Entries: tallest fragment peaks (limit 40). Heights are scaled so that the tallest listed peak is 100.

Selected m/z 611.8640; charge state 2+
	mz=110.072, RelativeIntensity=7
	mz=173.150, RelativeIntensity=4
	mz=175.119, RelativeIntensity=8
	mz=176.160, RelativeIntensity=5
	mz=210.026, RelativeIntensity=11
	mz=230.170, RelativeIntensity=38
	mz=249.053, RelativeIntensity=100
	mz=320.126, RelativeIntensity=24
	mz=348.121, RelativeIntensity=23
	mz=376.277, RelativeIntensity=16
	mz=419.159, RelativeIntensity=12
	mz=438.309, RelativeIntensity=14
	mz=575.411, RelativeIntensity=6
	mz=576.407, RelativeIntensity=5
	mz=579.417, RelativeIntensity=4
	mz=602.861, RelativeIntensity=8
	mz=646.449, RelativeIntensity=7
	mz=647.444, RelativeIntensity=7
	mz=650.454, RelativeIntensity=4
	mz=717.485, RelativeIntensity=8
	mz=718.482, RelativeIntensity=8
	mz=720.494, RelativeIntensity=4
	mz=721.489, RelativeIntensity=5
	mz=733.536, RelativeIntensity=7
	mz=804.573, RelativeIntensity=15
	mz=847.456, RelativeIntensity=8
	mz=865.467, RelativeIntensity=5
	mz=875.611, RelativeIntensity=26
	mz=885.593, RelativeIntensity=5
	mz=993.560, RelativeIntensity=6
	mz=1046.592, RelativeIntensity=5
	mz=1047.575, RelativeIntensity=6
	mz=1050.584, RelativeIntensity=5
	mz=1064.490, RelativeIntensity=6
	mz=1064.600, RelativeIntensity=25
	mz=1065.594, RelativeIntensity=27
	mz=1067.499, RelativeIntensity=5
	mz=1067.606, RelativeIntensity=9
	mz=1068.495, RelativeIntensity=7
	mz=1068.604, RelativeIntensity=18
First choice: (ac)-MSSAAK(tmt)K(tmt)
Assignment confidence: highly likely, 95%
Mods: acetylation on the N-terminus, a TMT 6/10/11-plex tag on K6 and a TMT 6/10/11-plex tag on K7
Formula: C47[13C]8H97N11[15N]2O15S
Theoretical neutral mass: 1221.7157 Da
Cleavages seen: 4 of 6
Observed mass: 1221.713 Da
Fragment ions: {"230.170": "whole tag", "320.126": "a3", "348.121": "b3", "376.277": "y1", "419.159": "b4", "438.309": "y4²⁺", "602.861": "prec-H2O²⁺", "733.536": "y2", "804.573": "y3", "847.456": "b6", "875.611": "y4"}

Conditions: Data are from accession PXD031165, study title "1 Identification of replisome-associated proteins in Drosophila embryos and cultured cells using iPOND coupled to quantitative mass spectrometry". The sample material stems from Drosophila melanogaster. Conditions of this sample: extract: iPOND streptavidin pull-down of EdU-labelled nascent chromatin; multiplexed conditions: EdU pulse and thymidine chase replicates. Protease: trypsin. Peptides were fragmented with HCD.